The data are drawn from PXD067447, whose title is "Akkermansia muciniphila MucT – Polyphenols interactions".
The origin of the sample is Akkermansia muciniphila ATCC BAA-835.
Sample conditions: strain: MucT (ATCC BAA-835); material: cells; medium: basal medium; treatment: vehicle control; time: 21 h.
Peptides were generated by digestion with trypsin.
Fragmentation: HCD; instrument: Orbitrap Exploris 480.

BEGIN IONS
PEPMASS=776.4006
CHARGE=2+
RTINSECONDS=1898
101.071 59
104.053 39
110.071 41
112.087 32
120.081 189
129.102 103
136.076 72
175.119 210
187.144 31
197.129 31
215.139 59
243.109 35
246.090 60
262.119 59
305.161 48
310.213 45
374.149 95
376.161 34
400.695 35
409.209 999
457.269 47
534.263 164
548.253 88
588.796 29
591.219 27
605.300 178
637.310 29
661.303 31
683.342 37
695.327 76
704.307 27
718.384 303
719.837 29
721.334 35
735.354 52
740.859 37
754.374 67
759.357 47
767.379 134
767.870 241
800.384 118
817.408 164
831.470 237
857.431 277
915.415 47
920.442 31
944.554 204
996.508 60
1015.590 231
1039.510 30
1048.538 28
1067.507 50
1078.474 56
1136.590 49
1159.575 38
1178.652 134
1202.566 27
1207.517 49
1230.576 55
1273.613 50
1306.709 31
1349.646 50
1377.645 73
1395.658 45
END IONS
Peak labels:
y1 +R 175.119
y6 534.263
y7 +A 605.300
y8 +L 718.384
y9 +I 831.470
y10 +L 944.554
y11 +A 1015.590
y12 +Y 1178.652
y13 +Q 1306.709
b2 +MN 246.090
b3 +Q 374.149
b6 +YAL 721.334
b5-17 591.219
b6-17 704.307
immonium Q 101.071
immonium M 104.053
immonium R-17 112.087
immonium Y 136.076
Possible sequences:
* MNQYALILAGGSGTR - high, 99%
Molecular formula: C66H110N20O21S
Calculated mass: 1550.7875 Da
Share of listed intensity explained: 35%
Neutral mass: 1550.787 Da
Residues the ladder does not order: M1-N2, G10-T14